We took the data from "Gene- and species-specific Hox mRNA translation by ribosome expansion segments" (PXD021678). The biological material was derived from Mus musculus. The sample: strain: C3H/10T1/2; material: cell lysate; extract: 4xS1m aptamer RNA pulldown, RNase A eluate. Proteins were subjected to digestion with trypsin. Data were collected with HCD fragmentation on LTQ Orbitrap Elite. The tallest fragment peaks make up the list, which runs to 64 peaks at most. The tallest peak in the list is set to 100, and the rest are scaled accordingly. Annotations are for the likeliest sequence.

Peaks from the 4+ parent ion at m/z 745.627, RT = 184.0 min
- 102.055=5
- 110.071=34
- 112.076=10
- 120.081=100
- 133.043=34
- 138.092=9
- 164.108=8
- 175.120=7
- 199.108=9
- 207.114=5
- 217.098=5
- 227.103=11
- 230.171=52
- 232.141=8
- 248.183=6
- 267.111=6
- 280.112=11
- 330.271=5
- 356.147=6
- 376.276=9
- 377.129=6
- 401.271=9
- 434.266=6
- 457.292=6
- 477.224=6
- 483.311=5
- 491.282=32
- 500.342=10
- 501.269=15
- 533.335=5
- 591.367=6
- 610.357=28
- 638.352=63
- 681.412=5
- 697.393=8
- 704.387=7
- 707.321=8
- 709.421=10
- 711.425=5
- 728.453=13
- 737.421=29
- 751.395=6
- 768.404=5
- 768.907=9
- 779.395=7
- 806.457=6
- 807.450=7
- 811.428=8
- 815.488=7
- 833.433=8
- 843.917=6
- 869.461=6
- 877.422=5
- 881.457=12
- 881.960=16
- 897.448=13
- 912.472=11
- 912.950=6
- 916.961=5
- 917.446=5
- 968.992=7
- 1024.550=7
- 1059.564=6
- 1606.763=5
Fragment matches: [(175.120, "y1 +R"), (232.141, "y2 +G"), (477.224, "y4 +MN"), (707.321, "y6 +TE"), (877.422, "y8 +AV"), (768.404, "y12²⁺"), (881.457, "y14²⁺ +PE"), (434.266, "b2 +[TMT6plex]-GF"), (491.282, "b3 +G"), (638.352, "b4 +F"), (737.421, "b5 +V"), (897.448, "b6 +C[Carbamidomethyl]"), (610.357, "a4"), (709.421, "a5"), (869.461, "a6"), (356.147, "PEE internal"), (102.055, "imm E"), (120.081, "imm F"), (133.043, "imm C(cam)"), (230.171, "tag ion"), (768.907, "y12²⁺ 13C"), (881.960, "y14²⁺ 13C")]
Assignment: [TMT6plex]-GFGFVC[Carbamidomethyl]FSSPEEATK[TMT6plex]AVTEMNGR 0.99
Modified residues: a TMT 6/10/11-plex tag on the N-terminus, carbamidomethylation on C6 and a TMT 6/10/11-plex tag on K15 | Formula: C125[13C]8H205N31[15N]2O40S2 | Monoisotopic mass: 2978.4672 Da | Share of listed intensity explained: 58% | Bond coverage: 12 of 22 | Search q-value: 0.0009 | Neutral mass: 2978.479 Da | Residues the ladder does not order: G1-F2, F7-S9, P10-E11, E12-K15, A16-V17, T18-E19, M20-N21